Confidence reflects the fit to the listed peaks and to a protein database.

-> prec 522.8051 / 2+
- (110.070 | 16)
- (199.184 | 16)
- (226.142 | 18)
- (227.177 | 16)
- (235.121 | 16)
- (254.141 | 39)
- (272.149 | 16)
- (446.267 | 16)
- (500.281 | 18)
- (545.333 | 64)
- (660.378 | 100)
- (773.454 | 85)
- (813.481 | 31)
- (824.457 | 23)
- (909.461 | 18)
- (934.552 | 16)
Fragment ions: 446.267 y4 | 545.333 y5 | 660.378 y6 | 773.454 y7 | 500.281 b5 | 813.481 b8 | 199.184 int(LL-CO) | 227.177 int(LL)
Plausible peptides:
- ASLLDVITGR (99%)
Modifications: none | Elemental formula: C45H81N13O15 | Theoretical neutral mass: 1043.5975 Da | Explained intensity: 68% | Protein's organism: Mus musculus | Measured neutral mass: 1043.596 Da | Stretches of unproven order: A1-L3, I7-T8, G9-R10

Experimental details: The specimen is from Mus musculus. Digestion was done with trypsin. Measurements were performed with TripleTOF 5600 as the instrument.